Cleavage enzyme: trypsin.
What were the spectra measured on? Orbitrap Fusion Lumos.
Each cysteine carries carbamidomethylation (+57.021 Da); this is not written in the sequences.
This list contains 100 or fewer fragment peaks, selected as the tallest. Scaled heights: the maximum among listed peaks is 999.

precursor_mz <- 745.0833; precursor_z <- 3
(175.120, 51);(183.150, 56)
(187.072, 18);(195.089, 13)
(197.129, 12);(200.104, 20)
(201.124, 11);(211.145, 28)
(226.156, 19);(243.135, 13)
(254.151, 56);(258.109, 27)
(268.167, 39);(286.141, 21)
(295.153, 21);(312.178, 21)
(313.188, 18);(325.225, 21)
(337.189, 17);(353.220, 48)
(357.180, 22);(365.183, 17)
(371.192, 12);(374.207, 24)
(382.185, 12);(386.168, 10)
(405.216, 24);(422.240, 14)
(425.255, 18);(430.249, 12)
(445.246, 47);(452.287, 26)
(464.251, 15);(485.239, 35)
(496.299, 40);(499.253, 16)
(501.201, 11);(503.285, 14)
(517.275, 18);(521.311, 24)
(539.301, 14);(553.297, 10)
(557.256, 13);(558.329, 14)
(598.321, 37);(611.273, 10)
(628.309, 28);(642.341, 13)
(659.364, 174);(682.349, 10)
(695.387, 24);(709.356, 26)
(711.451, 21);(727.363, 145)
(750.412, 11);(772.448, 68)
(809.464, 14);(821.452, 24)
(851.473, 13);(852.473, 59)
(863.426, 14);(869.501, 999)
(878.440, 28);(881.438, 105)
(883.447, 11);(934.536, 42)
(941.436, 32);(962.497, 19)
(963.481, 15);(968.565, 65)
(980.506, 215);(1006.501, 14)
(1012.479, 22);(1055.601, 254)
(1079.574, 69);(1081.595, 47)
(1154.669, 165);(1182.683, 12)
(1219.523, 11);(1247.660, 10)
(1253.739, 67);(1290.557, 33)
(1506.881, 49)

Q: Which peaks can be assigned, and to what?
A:
- 175.12: y1 +R
- 312.18: y2 +H
- 496.30: y4 +AI
- 659.36: y5 +Y
- 772.45: y6 +I
- 869.50: y7 +P
- 968.57: y8 +V
- 1055.60: y9 +S
- 1154.67: y10 +V
- 1253.74: y11 +V
- 1506.88: y14 +PGV
- 286.14: b3 +VGE
- 357.18: b4 +A
- 485.24: b5 +Q
- 598.32: b6 +L
- 727.36: b7 +E
- 881.44: b9 +PG
- 980.51: b10 +V
- 1079.57: b11 +V
- 295.15: y2-17
- 642.34: y5-17
- 852.47: y7-17
- 809.46: y15-18^2
- 709.36: b7-18
- 863.43: b9-18
- 962.50: b10-18
- 963.48: b10-17
- 1247.66: b13-18
- 183.15: internal PI-28
- 187.07: internal GE
- 197.13: internal VP
- 200.10: internal AQ
- 211.15: internal PI
- 243.14: internal LE
- 254.15: internal PGV
- 258.11: internal GEA
- 313.19: internal AQL
- 353.22: internal PGVV
- 371.19: internal QLE
- 374.21: internal PIY
- 386.17: internal GEAQ
- 445.25: internal PIYA
- 452.29: internal PGVVV
- 558.33: internal PIYAI
- 695.39: internal PIYAIH

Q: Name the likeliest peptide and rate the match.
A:
1. VGEAQLEPGVVVSVPIYAIHR: 99%

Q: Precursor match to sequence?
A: We calculate m/z 745.0828, so the error is +0.6 ppm.

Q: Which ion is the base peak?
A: m/z 869.501 is y7: the last 7 residues (PIYAIHR), charge 1+.